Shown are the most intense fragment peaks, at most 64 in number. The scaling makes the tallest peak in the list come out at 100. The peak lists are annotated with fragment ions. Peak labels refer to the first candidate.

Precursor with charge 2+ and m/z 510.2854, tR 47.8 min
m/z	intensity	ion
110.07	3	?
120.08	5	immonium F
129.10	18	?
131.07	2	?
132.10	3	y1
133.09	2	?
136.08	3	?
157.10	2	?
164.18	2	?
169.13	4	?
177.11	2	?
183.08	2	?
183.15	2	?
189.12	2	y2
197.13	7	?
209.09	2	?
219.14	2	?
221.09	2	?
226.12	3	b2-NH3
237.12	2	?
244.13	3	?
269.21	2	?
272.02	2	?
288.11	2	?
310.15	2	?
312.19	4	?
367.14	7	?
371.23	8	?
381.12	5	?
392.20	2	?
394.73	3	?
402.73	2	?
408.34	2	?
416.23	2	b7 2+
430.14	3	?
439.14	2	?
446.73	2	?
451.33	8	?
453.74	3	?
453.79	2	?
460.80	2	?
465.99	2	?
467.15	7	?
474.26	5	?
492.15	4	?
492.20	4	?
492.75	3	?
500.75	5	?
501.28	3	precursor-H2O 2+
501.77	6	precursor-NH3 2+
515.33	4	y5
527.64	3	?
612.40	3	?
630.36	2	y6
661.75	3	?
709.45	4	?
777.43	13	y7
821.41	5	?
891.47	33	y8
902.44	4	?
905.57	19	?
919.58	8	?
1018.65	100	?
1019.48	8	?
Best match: KNFDRAVGL
Probability: 99%
Molecular formula: C45H74N14O13 | Theoretical neutral mass: 1018.5560 Da | Precursor error: +0.3 ppm | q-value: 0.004 | Protein: FYVE, RhoGEF and PH domain-containing protein 3 (FGD3, Q5JSP0) | Taxon: Homo sapiens | Neutral mass: 1018.556 Da | Stretches of unproven order: R5-V7

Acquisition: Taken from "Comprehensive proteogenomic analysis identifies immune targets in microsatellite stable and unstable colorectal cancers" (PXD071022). organism=Homo sapiens. Recorded for this sample: material: primary tumor tissue (colon); clinical group: mucinous adenocarcinoma; extract: HLA class I peptides (W6/32 immunoprecipitation). The experiment did not involve protease digestion of the sample. Source instrument: Orbitrap Ascend.